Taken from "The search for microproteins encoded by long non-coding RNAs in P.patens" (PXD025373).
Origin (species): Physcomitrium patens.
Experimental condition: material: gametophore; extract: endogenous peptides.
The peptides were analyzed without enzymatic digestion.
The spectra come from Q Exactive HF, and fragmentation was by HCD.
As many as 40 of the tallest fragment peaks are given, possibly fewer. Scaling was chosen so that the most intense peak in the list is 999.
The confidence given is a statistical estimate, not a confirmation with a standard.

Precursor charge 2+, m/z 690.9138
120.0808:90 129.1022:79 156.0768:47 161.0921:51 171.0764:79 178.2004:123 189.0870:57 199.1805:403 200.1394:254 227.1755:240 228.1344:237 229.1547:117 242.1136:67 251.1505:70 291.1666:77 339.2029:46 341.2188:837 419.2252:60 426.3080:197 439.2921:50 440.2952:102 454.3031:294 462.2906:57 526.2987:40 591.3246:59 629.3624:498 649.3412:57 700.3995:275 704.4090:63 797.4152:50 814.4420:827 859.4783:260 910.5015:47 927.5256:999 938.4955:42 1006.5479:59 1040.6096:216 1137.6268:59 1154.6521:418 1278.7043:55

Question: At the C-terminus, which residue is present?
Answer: Lysine, i.e. K.

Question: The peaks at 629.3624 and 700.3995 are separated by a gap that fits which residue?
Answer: A residue mass of 71.0371, that of alanine (A), matches the observed gap of 71.0371.

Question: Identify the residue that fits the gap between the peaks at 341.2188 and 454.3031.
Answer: Observed difference: 113.0843. Matching residue: leucine or isoleucine (L/I). Residue mass: 113.0841.

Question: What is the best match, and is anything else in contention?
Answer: LINIINAPLQGSK
P(correct): 0.99

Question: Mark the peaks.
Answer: y(1)-H2O 129.10; a(2) 199.18; int IN-CO 200.14; b(2) 227.18; int IN 228.13; y(3) 291.17; int PLQ 339.20; b(3) 341.22; y(4) 419.23; a(4) 426.31; b(4) 454.30; y(6) 629.36; y(7) 700.40; y(8)-NH3 797.42; y(8) 814.44; y(9)-NH3 910.50; y(9) 927.53; y(10) 1040.61; y(11)-NH3 1137.63; y(11) 1154.65

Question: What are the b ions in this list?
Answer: b2, b3 and b4.

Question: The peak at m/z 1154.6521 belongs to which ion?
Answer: The m/z 1154.6521 peak is y(11), meaning the last 11 residues (NIINAPLQGSK), charge 1+.

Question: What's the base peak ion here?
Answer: m/z 927.5256 corresponds to y(9), i.e. the last 9 residues (INAPLQGSK), charge 1+.